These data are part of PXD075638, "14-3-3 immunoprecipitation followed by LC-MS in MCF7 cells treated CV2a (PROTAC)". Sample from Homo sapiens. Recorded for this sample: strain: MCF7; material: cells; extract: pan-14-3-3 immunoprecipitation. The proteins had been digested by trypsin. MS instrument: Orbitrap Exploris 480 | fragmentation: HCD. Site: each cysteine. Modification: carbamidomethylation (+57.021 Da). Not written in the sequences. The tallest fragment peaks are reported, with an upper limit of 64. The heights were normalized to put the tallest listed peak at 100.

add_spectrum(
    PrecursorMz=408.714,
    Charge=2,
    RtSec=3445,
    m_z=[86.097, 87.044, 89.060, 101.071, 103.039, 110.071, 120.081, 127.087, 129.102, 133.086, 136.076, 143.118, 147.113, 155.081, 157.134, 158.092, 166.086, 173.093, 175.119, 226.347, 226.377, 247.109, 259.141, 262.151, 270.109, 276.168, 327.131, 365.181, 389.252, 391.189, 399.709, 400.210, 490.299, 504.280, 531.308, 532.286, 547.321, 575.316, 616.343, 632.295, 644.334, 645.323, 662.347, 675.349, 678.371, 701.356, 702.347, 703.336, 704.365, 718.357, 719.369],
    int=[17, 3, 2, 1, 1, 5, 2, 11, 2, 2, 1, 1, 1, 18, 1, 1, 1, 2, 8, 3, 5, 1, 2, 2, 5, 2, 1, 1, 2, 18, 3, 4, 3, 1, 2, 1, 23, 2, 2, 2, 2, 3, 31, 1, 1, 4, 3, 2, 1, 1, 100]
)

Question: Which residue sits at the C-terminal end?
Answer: Arginine [R].

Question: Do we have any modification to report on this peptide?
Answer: No reportable modification.

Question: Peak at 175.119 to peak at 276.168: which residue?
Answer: The difference is 101.049, which corresponds to threonine (T), residue mass 101.048.

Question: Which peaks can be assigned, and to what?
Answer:
y1 +R 175.119
y2 +T 276.168
y4 +ID 504.280
y5 +A 575.316
y6 +S 662.347
y7 +G 719.369
b2 +PG 155.081
y1-NH3 158.092
y2-NH3 259.141
y6-H2O 644.334
y6-NH3 645.323
y7-H2O 701.356
y7-NH3 702.347
a2 127.087
parent-H2O(2+) 399.709
L/I immonium 86.097

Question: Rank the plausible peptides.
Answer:
* PGSAIDTR [0.99]

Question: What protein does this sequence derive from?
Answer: Centrosomal protein of 170 kDa (CEP170, Q5SW79), residues 1344 to 1351.

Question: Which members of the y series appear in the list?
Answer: y1, y2, y4, y5, y6 and y7.